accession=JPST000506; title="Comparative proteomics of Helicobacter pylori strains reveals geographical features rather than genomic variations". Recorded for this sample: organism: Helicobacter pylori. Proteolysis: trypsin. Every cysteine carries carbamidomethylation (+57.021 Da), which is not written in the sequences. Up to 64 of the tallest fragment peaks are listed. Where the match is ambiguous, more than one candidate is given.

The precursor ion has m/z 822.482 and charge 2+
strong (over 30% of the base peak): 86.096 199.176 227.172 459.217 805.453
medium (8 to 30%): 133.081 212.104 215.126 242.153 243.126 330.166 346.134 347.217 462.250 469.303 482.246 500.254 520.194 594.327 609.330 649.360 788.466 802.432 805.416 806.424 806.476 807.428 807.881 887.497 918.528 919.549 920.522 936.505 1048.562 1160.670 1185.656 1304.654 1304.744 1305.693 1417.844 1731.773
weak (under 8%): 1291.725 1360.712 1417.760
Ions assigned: 805.453: y7, 199.176: a2, 227.172: b2, 459.217: internal-PVFN(deam), 86.096: immonium L/I, 918.528: y8, 609.330: y5, 462.250: y4, 1304.744: y12, 330.166: internal-SLE, 347.217: y3, 1160.670: y10, 1417.760: y13
Candidates, best first: {"LIIGSLEIPVFN(deam)SIK": 0.98}
Modified residues: deamidation on N12
Elemental formula: C78H130N16O22
Theoretical neutral mass: 1642.9546 Da
Cleavages seen: 8 of 14
Source protein: Glyceraldehyde-3-phosphate dehydrogenase (gapA, P55971)
Organism: Helicobacter pylori
Neutral mass: 1642.949 Da